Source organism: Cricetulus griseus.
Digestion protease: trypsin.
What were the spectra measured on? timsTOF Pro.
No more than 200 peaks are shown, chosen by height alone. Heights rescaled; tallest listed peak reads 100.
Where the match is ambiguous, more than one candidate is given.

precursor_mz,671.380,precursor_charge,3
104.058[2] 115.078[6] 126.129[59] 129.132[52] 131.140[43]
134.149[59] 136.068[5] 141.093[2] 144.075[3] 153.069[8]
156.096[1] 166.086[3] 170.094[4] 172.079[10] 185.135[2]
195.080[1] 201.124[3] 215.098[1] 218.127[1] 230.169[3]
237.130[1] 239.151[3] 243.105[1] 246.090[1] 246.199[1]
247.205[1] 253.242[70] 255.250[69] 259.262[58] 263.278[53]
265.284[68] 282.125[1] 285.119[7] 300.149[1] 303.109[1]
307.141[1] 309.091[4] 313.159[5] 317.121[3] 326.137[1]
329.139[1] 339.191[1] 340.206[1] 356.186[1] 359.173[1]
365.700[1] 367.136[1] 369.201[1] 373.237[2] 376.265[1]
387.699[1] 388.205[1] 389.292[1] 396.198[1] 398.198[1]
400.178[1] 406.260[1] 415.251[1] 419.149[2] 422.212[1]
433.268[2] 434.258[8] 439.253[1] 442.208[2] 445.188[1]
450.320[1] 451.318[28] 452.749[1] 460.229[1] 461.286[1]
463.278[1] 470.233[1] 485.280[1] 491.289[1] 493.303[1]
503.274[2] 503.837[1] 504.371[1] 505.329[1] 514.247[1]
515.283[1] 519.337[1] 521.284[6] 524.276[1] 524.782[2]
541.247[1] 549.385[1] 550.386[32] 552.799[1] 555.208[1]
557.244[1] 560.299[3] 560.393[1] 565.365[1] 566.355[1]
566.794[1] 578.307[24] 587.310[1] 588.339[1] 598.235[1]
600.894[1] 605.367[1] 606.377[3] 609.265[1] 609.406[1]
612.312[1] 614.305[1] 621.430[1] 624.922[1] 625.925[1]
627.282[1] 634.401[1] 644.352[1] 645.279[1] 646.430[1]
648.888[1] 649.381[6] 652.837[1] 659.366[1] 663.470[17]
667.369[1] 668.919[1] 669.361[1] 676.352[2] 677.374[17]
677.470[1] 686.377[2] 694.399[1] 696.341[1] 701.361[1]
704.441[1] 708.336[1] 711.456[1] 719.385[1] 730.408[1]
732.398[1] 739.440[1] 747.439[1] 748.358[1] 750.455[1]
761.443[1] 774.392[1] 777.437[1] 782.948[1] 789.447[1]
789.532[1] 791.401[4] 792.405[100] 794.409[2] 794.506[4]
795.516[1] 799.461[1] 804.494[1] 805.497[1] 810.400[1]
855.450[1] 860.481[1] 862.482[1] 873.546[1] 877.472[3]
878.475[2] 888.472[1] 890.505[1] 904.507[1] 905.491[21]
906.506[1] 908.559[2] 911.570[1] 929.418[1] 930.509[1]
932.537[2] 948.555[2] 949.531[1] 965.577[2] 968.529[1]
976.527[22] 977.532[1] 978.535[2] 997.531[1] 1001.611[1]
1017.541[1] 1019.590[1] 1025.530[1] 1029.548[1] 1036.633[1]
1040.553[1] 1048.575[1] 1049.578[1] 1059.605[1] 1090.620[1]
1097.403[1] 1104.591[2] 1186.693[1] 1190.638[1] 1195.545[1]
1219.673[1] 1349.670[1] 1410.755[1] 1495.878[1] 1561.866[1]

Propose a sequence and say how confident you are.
{"(tmtpro)-ESGVDIAAGNMLVK(tmtpro)": 0.99}

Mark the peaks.
451.318 = y1 +K(tmtpro); 550.386 = y2 +V; 663.470 = y3 +L; 794.506 = y4 +M; 908.559 = y5 +N; 965.577 = y6 +G; 1036.633 = y7 +A; 434.258 = b1 +(tmtpro)-E; 521.284 = b2 +S; 578.307 = b3 +G; 677.374 = b4 +V; 792.405 = b5 +D; 905.491 = b6 +I; 976.527 = b7 +A; 1104.591 = b9 +AG; 1349.670 = b11 +NM; 948.555 = y6-NH3; 1019.590 = y7-NH3; 1090.620 = y8-NH3; 1561.866 = y13-NH3; 503.274 = b2-H2O; 560.299 = b3-H2O; 659.366 = b4-H2O; 774.392 = b5-H2O; 1029.548 = b8-H2O; 406.260 = a1; 493.303 = a2; 649.381 = a4; 359.173 = internal NML; 126.129 = tag reporter; 129.132 = tag reporter; 131.140 = tag reporter; 134.149 = tag reporter; 795.516 = y4 13C; 977.532 = b7 13C

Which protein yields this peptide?
Trifunctional purine biosynthetic protein adenosine-3 (Gart, G3GT56), residues 439 to 452 (shared; other genes: 1).

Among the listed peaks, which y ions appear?
y1, y2, y3, y4, y5, y6 and y7.

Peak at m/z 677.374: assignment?
Peak m/z 677.374 -> b4: the first 4 residues (ESGV), charge 1+.

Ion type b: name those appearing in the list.
b1, b2, b3, b4, b5, b6, b7, b9 and b11.